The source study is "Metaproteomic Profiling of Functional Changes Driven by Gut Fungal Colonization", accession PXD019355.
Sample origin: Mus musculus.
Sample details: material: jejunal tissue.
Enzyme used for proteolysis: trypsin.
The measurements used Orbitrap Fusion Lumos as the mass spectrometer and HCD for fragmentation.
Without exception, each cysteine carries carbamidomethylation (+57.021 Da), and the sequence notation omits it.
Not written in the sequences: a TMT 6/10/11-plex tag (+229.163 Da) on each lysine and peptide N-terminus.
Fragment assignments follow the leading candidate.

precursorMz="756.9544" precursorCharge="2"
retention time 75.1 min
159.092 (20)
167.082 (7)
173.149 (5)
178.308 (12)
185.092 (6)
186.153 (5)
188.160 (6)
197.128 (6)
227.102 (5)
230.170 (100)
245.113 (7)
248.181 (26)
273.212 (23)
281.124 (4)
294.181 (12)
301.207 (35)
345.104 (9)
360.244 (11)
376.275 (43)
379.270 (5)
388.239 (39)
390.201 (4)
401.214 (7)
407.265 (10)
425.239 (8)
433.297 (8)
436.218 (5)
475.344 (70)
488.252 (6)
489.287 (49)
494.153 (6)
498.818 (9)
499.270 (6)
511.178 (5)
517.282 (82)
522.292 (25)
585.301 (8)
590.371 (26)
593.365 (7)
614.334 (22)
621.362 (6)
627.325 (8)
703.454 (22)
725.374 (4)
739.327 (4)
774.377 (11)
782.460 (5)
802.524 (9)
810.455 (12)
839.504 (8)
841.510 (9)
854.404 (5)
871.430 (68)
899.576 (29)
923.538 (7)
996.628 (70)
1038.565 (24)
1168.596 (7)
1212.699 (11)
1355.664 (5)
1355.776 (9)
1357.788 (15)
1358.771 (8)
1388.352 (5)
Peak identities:
376.275: y_1 +K
475.344: y_2 +V
590.371: y_3 +D
703.454: y_4 +L
802.524: y_5 +V
899.576: y_6 +P
996.628: y_7 +P
498.818: y_7(2+)
1212.699: y_9 +SE
301.207: b_1 +A
388.239: b_2 +S
517.282: b_3 +E
614.334: b_4 +P
810.455: b_6 +PV
923.538: b_7 +L
1038.565: b_8 +D
499.270: b_3-H2O
273.212: a_1
360.244: a_2
489.287: a_3
782.460: a_6
197.128: PV internal
227.102: EP internal
294.181: PPV internal
407.265: PPVL internal
425.239: PVLD internal
522.292: PPVLD internal
621.362: PPVLDV internal
230.170: whole tag
Potential peptides: {"ASEPPVLDVK": "almost certain"}
Modifications: only the fixed ones | Molecular formula: C63[13C]8H119N13[15N]2O20 | Cleavages seen: 9 of 9 | Protein match: Cytochrome b-c1 complex subunit Rieske, mitochondrial (Uqcrfs1, Q9CR68) | Protein's organism: Mus musculus | Cleavage: one end was not made by the enzyme | Order not shown by the fragments: none